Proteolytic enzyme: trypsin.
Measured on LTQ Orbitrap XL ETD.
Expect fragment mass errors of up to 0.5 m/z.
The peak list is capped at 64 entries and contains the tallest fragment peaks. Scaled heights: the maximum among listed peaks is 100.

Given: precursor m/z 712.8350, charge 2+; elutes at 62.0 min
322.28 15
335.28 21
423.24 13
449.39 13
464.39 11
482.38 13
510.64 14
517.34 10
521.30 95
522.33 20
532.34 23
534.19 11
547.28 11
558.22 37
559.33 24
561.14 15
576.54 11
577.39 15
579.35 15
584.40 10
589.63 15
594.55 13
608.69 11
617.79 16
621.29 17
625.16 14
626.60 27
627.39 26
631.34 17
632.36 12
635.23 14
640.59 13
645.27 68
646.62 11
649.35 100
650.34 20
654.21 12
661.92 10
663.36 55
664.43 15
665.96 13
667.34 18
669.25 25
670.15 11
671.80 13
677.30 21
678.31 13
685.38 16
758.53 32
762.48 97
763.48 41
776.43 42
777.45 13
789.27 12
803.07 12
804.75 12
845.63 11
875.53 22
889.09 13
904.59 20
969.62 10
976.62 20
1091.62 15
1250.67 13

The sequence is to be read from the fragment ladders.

The precursor m/z of 712.8350 at charge 2+ translates to a neutral mass of 1423.655 Da.

y ions, from the C-terminus, starting at water plus a proton (19.018):
y2 335.28: +316.26 = a gap, perhaps C(+57.02) + R
y3 521.30: +186.02 = W
y4 649.35: +128.05 = K/Q
y5 762.48: +113.13 = L/I
y6 875.53: +113.05 = L/I
y7 976.62: +101.09 = T
Final y -> MH+: 448.04 = a stretch of undetermined residues

Start at 1.007 (a proton) and follow the b series from the N-terminus:
b ion 663.36: +662.35 = a stretch of undetermined residues
b ion 776.43: +113.07 = L/I
b ion 904.59: +128.16 = K/Q
b ion 1250.67: +346.08 = a gap, perhaps C(+57.02) + W
Taking water and the last b ion from MH+ leaves 155.98 = R

Joining the ladders at b 1250.67 and y 335.28: 160.28 = C(+57.02)

So far the sequence reads [gap 448.04]TLL(K/Q)WC[+57.0215]R, with masses in place of the unread parts. Read L as L or I.

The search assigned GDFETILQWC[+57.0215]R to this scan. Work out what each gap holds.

448.04: GDFE, 448.159 by calculation
Total: 1423.655 Da calculated, 1423.655 Da from the precursor.

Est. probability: 99%
Labelled peaks: 649.35 is y4 | 762.48 is y5 | 521.30 is y3 | 645.27 is b6-H2O | 663.36 is b6 | 776.43 is b7 | 763.48 is y5 13C | 758.53 is b7-H2O | 532.34 is b5-H2O | 875.53 is y6 | 335.28 is y2 | 650.34 is y4 13C | 904.59 is b8 | 976.62 is y7 | 522.33 is y3 13C | 631.34 is y4-H2O | 664.43 is b6 13C | 1250.67 is b10 | 777.45 is b7 13C